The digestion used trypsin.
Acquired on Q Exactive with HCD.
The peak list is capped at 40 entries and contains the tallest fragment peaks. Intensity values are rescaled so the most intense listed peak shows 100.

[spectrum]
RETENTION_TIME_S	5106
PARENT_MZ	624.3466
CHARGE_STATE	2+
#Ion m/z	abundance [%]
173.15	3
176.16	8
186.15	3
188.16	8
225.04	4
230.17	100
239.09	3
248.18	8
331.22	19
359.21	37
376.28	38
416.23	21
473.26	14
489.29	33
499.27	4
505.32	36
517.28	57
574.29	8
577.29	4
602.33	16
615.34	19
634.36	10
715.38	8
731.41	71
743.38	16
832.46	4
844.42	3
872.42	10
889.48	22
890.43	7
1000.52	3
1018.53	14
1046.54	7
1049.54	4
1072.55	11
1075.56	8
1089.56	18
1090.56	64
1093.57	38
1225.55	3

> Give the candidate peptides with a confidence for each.
(tmt)-EGTPEEK(tmt) 99%

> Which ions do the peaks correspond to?
376.28: y1+, 505.32: y2+, 634.36: y3+, 731.41: y4+, 832.46: y5+, 889.48: y6+, 359.21: b1+, 416.23: b2+, 517.28: b3+, 743.38: b5+, 872.42: b6+, 499.27: b3-H2O+, 331.22: a1+, 489.29: a3+, 715.38: a5+, 844.42: a6+, 615.34: prec-H2O++, 230.17: tag ion

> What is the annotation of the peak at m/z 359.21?
m/z: 359.21 | Ion: b1+ | Description: the first residue (E), charge 1+

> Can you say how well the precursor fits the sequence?
Error -1.9 ppm vs. calculated m/z 624.3478.

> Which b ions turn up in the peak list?
b1, b2, b3, b5 and b6.